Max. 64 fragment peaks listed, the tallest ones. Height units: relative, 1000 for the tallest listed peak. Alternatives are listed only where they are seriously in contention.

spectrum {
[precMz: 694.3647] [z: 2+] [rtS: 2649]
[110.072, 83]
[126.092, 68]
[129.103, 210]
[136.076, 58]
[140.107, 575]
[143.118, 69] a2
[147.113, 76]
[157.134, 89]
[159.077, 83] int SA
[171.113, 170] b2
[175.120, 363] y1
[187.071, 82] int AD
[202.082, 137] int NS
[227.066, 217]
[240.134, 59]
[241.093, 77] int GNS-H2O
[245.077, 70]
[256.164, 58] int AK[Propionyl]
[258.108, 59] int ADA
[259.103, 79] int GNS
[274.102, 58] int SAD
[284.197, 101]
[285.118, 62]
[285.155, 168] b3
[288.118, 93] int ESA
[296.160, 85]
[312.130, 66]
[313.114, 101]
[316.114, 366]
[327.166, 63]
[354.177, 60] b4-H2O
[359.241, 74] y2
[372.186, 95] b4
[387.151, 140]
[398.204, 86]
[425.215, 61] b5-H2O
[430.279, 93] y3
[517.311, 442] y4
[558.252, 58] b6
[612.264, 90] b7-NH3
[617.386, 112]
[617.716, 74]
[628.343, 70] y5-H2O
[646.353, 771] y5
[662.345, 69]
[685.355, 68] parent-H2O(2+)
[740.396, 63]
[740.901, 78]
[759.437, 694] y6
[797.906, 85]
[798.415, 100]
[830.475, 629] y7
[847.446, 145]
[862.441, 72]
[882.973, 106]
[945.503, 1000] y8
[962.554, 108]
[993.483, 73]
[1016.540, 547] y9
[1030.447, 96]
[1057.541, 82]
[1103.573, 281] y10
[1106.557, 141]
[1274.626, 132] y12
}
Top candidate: LGNSADALESAK[Propionyl]R (90%)
PTMs: propionylation on K12 | Elemental formula: C57H98N18O22 | Error: +3.3 ppm | Bond coverage: 12 of 12 | Protein match: Peroxisomal membrane protein 11B (PEX11B, O96011) | Taxon: Homo sapiens | Order not fixed by the main ion series: none

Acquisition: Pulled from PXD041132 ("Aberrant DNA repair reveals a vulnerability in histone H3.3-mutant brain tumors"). The sample under study is from Homo sapiens. Digestion of the proteins employed trypsin. Instrument and fragmentation method: Q Exactive HF, HCD.